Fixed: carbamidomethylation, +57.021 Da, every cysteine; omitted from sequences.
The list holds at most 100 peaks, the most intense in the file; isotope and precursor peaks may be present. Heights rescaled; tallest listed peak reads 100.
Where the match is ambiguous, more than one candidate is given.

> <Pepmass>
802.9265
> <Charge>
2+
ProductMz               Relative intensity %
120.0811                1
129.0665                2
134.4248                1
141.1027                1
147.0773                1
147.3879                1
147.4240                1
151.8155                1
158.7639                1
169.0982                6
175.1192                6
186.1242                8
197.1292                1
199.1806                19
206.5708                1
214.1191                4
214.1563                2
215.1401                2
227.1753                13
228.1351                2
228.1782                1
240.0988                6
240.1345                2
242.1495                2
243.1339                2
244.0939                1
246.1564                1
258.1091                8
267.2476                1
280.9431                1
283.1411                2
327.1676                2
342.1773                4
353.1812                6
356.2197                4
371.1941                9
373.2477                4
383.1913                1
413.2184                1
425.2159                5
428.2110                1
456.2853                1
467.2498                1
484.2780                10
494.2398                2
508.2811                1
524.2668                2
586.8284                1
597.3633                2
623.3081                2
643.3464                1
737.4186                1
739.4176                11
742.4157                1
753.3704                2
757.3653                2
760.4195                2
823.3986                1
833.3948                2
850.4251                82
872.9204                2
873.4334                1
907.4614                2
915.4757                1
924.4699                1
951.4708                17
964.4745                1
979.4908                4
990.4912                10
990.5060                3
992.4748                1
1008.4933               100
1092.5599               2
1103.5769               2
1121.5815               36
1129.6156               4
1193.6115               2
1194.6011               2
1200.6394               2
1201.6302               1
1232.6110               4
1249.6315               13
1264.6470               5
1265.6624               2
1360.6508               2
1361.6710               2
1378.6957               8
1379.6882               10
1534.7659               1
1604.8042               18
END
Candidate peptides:
1. IIEQLGTPSAAFMAR: 0.99
PTMs: none
Chemical formula: C71H117N19O21S
Theoretical neutral mass: 1603.8392 Da
Precursor neutral mass: 1603.838 Da
Stretches of unproven order: S9-A11, F12-M13
Peak assignments:
y10 1008.4933
y8 850.4251
y11 1121.5815
a2 199.1806
y9 951.4708
b2 227.1753
y12 1249.6315
y13 isotope 1379.6882
b4 484.2780
y10-H2O 990.4912
int(IEQ) 371.1941
int(EQ) 258.1091
y13 1378.6957
int(EQ-H2O) 240.0988
y1 175.1192
int(IEQ-H2O) 353.1812
b3 356.2197
y12-NH3 1232.6110
y4 524.2668
int(IE) 243.1339
y13-H2O 1360.6508
int(PSAA) 327.1676
int(QL-CO) 214.1563
y13-NH3 1361.6710
y8-NH3 833.3948
y11-H2O 1103.5769
int(QL) 242.1495
y7 753.3704
b5 597.3633
int(IE-CO) 215.1401
a4 456.2853
b7-H2O 737.4186
y2 246.1564
b2 isotope 228.1782
b4-NH3 467.2498
immonium F 120.0811

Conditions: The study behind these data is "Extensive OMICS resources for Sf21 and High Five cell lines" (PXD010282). Species in the dataset: Spodoptera frugiperda and Trichoplusia ni. The sample: strain: High Five; material: cells; extract: tryptic peptides, high pH reversed-phase prefractionated; method: MaxQuant Andromeda peak list, HCD FTMS. The peptides come from proteins digested with trypsin. Fragments with a clear isotope pattern were recalculated as singly charged ions.